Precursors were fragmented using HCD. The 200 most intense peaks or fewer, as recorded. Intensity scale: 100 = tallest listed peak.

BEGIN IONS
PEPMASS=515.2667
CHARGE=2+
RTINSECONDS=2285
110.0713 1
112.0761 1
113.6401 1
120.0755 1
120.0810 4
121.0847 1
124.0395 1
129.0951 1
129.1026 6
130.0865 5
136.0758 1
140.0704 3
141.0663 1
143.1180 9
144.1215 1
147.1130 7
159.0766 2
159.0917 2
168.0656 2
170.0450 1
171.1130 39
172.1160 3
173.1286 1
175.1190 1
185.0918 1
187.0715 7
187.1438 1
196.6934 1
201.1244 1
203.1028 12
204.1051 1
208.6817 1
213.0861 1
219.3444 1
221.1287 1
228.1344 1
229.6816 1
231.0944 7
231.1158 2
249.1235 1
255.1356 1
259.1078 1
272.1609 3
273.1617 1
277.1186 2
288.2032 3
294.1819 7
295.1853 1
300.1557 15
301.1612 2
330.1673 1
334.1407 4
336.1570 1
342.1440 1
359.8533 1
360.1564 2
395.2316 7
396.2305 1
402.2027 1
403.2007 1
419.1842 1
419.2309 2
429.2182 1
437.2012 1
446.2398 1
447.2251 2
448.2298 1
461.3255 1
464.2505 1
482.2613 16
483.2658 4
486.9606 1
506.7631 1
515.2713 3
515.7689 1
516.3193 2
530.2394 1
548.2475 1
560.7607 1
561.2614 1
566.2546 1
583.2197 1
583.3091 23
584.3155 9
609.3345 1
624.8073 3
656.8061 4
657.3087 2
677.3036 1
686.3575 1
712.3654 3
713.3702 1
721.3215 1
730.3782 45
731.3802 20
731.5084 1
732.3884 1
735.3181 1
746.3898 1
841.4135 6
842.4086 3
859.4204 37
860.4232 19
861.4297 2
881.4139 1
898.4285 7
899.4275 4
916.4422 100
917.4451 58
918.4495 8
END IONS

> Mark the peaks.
[(147.1130, "y1 +K"), (294.1819, "y2 +F"), (395.2316, "y3 +T"), (482.2613, "y4 +S"), (583.3091, "y5 +T"), (730.3782, "y6 +F"), (859.4204, "y7 +E"), (916.4422, "y8 +G"), (171.1130, "b2 +IG"), (300.1557, "b3 +E"), (447.2251, "b4 +F"), (129.1026, "y1-18"), (130.0865, "y1-17"), (464.2505, "y4-18"), (712.3654, "y6-18"), (841.4135, "y7-18"), (898.4285, "y8-18"), (429.2182, "b4-18"), (143.1180, "a2"), (272.1609, "a3"), (419.2309, "a4"), (159.0766, "internal GE-28"), (187.0715, "internal GE"), (221.1287, "internal FT-28"), (249.1235, "internal FT"), (259.1078, "internal EF-18"), (277.1186, "internal EF"), (334.1407, "internal GEF"), (336.1570, "internal FTS"), (437.2012, "internal FTST"), (120.0810, "F immonium"), (121.0847, "F immonium M+1"), (144.1215, "a2 M+1"), (172.1160, "b2 M+1"), (273.1617, "a3 M+1"), (295.1853, "y2 M+1"), (301.1612, "b3 M+1"), (448.2298, "b4 M+1"), (483.2658, "y4 M+1"), (584.3155, "y5 M+1"), (713.3702, "y6-18 M+1"), (731.3802, "y6 M+1"), (732.3884, "y6 M+2"), (860.4232, "y7 M+1"), (861.4297, "y7 M+2"), (899.4275, "y8-18 M+1"), (917.4451, "y8 M+1"), (918.4495, "y8 M+2")]

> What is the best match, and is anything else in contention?
IGEFTSTFK - confident

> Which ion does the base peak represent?
m/z 916.4422 represents y8, namely the last 8 residues (GEFTSTFK), charge 1+.

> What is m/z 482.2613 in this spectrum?
m/z 482.2613 corresponds to y4, i.e. the last 4 residues (STFK), charge 1+.

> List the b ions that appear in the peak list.
b2, b3 and b4.

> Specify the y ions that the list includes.
y1, y2, y3, y4, y5, y6, y7 and y8.